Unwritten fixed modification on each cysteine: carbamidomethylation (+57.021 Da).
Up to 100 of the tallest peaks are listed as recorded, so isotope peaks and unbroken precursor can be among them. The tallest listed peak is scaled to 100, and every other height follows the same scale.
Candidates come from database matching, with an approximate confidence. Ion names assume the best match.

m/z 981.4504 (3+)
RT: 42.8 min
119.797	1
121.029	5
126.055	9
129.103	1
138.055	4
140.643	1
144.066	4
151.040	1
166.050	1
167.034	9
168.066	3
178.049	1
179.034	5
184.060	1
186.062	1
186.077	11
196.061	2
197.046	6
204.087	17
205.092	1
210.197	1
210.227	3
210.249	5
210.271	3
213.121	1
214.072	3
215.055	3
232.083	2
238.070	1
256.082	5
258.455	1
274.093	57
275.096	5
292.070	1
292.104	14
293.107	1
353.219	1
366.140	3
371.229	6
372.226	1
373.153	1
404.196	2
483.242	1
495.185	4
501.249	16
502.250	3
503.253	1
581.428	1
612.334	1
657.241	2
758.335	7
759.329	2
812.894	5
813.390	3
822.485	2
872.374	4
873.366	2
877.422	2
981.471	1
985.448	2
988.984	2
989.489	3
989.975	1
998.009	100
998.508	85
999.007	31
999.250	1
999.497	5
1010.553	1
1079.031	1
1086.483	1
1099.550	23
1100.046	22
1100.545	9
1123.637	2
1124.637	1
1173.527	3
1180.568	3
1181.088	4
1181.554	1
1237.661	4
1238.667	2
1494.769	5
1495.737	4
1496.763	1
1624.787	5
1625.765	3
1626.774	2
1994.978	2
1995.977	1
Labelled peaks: 404.196 -> y_3, 501.249 -> y_4, 758.335 -> y_6, 872.374 -> y_7, 985.448 -> y_8, 1173.527 -> y_10, 1624.787 -> y_15, 812.894 -> y_15^2+, 877.422 -> y_16^2+, 371.229 -> b_3, 612.334 -> b_6, 822.485 -> b_8, 1010.553 -> b_10, 1123.637 -> b_11, 1237.661 -> b_12, 1494.769 -> b_14, 129.103 -> y_1-H2O, 483.242 -> y_4-H2O, 353.219 -> b_3-H2O, 138.055 -> HexNAc fragment, 144.066 -> HexNAc fragment, 168.066 -> HexNAc-2H2O, 186.077 -> HexNAc-H2O, 204.087 -> HexNAc, 274.093 -> NeuAc-H2O, 292.104 -> NeuAc, 366.140 -> HexHexNAc, 657.241 -> HexHexNAcNeuAc, 998.009 -> Y0^2+, 1099.550 -> Y1^2+, 1994.978 -> Y0, 205.092 -> HexNAc iso1, 275.096 -> NeuAc-H2O iso1, 293.107 -> NeuAc iso1, 502.250 -> y_4 iso1, 503.253 -> y_4 iso2, 813.390 -> y_15^2+ iso1, 998.508 -> Y0^2+ iso1, 999.007 -> Y0^2+ iso2, 1100.046 -> Y1^2+ iso1, 1100.545 -> Y1^2+ iso2, 1124.637 -> b_11 iso1, 1238.667 -> b_12 iso1, 1995.977 -> Y0 iso1
Suggested sequence: KLEPSGPISTINPCPPCK with O-linked sugar of composition HexNAc1Hex1NeuAc2 (+947.323 Da); the site is not settled
Posterior probability: 90%
Observed mass: 2941.329 Da

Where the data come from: The sample was sourced from Homo sapiens. Protein digestion was performed with trypsin. The instrument was LTQ Orbitrap, and the fragmentation method was HCD.